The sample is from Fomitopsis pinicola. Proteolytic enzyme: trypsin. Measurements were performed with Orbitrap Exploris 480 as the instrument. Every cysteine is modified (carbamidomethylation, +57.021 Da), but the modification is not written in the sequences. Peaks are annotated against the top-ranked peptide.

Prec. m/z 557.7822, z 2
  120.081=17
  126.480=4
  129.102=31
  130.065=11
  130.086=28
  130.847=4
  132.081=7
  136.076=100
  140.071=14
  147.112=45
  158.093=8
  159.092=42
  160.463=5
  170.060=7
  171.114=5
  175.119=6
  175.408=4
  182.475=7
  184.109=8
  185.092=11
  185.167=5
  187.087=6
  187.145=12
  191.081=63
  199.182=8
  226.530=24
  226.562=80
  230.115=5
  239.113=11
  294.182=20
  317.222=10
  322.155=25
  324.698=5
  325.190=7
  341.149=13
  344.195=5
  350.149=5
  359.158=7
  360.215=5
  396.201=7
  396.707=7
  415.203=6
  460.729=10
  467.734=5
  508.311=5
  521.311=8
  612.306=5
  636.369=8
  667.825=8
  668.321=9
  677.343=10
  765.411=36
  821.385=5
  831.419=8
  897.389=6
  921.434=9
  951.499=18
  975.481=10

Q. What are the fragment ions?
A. 120.08 -> Imm-F | 129.10 -> y1-H2O | 130.09 -> y1-NH3 | 136.08 -> Imm-Y | 147.11 -> y1 | 159.09 -> Imm-W | 230.12 -> int. QT | 294.18 -> y2 | 322.16 -> a2 | 350.15 -> b2 | 359.16 -> int. EQT | 467.73 -> y7-NH3++ | 508.31 -> y4 | 636.37 -> y5 | 765.41 -> y6 | 821.39 -> b6 | 951.50 -> y7

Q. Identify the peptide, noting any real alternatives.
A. YWEQTIFK
Confidence: firm
Not ruled out: none

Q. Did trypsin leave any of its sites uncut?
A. Zero.

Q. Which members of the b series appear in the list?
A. b2 and b6.

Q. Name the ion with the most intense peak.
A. At m/z 136.076 the ion is Imm-Y, which denotes the immonium ion of tyrosine.

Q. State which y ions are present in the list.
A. y1, y2, y4, y5, y6 and y7.